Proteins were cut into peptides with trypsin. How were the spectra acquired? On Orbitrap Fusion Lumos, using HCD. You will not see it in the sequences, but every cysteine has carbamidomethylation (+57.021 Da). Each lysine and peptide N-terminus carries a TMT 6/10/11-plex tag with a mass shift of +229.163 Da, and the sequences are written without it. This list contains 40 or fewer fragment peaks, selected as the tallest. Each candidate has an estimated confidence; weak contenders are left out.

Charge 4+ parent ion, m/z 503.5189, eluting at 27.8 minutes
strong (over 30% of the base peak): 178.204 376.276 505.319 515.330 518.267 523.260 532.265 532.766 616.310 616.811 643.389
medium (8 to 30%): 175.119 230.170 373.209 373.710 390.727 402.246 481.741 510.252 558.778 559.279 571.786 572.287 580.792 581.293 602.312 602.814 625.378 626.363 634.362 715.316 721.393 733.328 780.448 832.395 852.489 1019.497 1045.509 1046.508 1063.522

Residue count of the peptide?
The peptide has 16 residues.

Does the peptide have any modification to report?
The answer is no.

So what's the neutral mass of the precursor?
2010.046 Da, i.e. (m/z − 1.00728) × 4.

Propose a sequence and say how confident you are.
SREESSGTPAHQLNLR
Posterior probability: 99%

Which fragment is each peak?
175.119 y1
230.170 whole tag
390.727 y6++
402.246 y3
481.741 b7++
515.330 y4
523.260 b8-H2O++
532.265 b8++
532.766 b8++ iso1
571.786 b9-H2O++
572.287 b9-H2O++ iso1
580.792 b9++
581.293 b9++ iso1
616.310 b10++
616.811 b10++ iso1
626.363 y5-NH3
643.389 y5
780.448 y6
1045.509 b8-H2O
1046.508 b8-H2O iso1
1063.522 b8

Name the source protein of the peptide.
Fermitin family homolog 2 (Fermt2, Q8CIB5), residues 409 to 424.

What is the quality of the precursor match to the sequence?
Calc. m/z 503.5184, error +1.0 ppm.

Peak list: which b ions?
b7, b8, b9 and b10.